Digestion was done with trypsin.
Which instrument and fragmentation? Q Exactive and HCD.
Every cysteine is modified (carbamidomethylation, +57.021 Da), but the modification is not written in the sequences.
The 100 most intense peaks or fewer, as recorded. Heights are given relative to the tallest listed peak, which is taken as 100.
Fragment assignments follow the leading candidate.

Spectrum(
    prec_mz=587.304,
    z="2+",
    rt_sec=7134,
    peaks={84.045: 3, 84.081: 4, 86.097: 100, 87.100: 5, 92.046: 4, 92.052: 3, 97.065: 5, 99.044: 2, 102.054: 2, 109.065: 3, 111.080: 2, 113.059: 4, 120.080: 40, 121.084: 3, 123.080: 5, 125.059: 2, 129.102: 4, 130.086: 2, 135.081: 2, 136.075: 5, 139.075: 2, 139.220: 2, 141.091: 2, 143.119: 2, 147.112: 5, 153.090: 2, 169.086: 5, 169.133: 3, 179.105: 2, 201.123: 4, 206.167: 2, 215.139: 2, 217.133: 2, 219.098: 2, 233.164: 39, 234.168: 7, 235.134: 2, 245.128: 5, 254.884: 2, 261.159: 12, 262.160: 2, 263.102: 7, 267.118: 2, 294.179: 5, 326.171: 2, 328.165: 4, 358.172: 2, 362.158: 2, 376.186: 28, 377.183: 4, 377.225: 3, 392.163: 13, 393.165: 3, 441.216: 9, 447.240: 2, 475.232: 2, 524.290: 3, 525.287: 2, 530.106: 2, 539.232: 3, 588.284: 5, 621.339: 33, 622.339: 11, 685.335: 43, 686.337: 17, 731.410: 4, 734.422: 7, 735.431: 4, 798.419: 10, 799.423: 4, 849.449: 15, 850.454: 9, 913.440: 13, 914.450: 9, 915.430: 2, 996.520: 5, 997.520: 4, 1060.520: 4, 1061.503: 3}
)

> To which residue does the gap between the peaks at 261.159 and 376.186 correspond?
Taking the difference yields 115.027, in agreement with aspartate (D), residue mass 115.027.

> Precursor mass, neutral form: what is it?
Taking the proton mass 1.00728 off the m/z and then multiplying by 2 gives 1172.593 Da.

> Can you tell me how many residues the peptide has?
Peptide length = 9 residues.

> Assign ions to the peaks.
K-NH3 immonium 84.08, L/I immonium 86.10, L/I immonium iso1 87.10, F immonium 120.08, F immonium iso1 121.08, y1-H2O 129.10, y1-NH3 130.09, y1 147.11, int(PF-CO) 217.13, a2 233.16, a2 iso1 234.17, int(PF) 245.13, b2 261.16, int(FD) 263.10, y2 294.18, int(DLP) 326.17, b3-H2O 358.17, b3 376.19, int(PFM(ox)) 392.16, int(PFM(ox)) iso1 393.17, y3 441.22, int(PFM(ox)F) 539.23, y5-CH4SO 621.34, y5-CH4SO iso1 622.34, y5 685.34, y5 iso1 686.34, y6-CH4SO 734.42, y6-CH4SO iso1 735.43, y6 798.42, y6 iso1 799.42, y7-CH4SO 849.45, y7-CH4SO iso1 850.45, y7 913.44, y7 iso1 914.45, y8-CH4SO 996.52, y8-CH4SO iso1 997.52, y8 1060.52

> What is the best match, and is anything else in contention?
LFDLPFM(ox)FK
How sure: 99%
Not ruled out: none

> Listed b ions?
b2 and b3.

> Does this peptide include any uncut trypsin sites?
None present.

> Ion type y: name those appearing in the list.
y1, y2, y3, y5, y6, y7 and y8.

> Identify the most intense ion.
Ion: L/I immonium. m/z: 86.097. Corresponds to the immonium ion of leucine or isoleucine.